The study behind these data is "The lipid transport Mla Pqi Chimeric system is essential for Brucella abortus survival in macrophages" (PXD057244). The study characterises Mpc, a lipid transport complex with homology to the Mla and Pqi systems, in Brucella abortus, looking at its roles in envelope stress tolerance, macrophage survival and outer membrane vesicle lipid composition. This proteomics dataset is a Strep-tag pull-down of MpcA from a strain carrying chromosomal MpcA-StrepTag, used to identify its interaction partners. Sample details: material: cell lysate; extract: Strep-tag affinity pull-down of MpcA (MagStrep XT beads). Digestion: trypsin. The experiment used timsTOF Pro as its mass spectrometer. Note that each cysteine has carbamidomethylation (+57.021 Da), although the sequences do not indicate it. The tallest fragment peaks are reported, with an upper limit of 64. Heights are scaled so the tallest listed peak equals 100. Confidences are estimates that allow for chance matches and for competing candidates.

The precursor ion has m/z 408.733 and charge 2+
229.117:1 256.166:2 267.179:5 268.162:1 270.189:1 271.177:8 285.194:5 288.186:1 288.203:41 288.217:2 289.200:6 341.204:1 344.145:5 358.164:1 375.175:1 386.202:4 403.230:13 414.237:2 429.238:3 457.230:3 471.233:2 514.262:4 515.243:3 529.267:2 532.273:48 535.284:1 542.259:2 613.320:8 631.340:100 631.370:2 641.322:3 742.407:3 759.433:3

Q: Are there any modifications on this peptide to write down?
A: No, none to report.

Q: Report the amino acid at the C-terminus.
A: R, arginine.

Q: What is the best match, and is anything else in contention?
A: GKVEDLR
Conf.: high
Alternative assignments: -

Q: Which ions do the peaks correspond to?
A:
internal-VE	229.117
b(3)-H2O	267.179
b(3)-NH3	268.162
y(2)-NH3	271.177
b(3)	285.194
y(2)	288.203
internal-VED	344.145
internal-EDL	358.164
y(3)-NH3	386.202
y(3)	403.230
b(4)	414.237
internal-VEDL	457.230
y(4)-H2O	514.262
y(4)-NH3	515.243
b(5)	529.267
y(4)	532.273
y(5)-H2O	613.320
y(5)	631.340
y(6)-NH3	742.407
y(6)	759.433

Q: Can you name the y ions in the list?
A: y2, y3, y4, y5 and y6.

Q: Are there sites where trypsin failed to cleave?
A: It contains 1, located after K2.